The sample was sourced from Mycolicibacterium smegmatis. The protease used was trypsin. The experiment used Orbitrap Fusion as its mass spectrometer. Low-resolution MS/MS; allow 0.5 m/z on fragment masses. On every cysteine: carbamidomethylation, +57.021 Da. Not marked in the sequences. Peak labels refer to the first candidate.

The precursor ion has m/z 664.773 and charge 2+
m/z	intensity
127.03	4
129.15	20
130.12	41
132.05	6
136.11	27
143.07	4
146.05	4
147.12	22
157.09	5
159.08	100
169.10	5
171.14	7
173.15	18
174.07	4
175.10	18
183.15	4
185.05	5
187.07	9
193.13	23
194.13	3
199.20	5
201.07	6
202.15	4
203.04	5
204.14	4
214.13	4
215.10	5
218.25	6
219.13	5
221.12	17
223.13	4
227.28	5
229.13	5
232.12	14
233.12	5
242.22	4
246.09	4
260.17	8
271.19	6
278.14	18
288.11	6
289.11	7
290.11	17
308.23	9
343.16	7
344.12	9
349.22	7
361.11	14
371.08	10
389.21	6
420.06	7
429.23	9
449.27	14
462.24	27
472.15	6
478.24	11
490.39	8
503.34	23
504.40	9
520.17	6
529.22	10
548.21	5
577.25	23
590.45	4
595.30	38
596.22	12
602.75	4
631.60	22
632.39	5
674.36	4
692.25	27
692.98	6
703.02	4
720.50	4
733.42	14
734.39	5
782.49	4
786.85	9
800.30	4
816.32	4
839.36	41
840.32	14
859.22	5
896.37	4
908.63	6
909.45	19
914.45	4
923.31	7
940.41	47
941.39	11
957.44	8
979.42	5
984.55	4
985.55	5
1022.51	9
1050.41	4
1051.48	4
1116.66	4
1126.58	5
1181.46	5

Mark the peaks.
232.12 y2 +GR; 462.24 y4 +TE; 577.25 y5 +D; 289.11 y5++; 692.25 y6 +D; 839.36 y7 +F; 940.41 y8 +T; 203.04 b2 +DS; 389.21 b3 +W; 157.09 y1-H2O; 214.13 y2-H2O; 215.10 y2-NH3; 343.16 y3-H2O; 344.12 y3-NH3; 923.31 y8-NH3; 185.05 b2-H2O; 371.08 b3-H2O; 472.15 b4-H2O; 175.10 y1 or a2; 361.11 a3 or y3; 159.08 immonium W; 840.32 y7 iso1; 941.39 y8 iso1

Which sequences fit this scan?
DSWTFDDTEGR
Probability: 0.99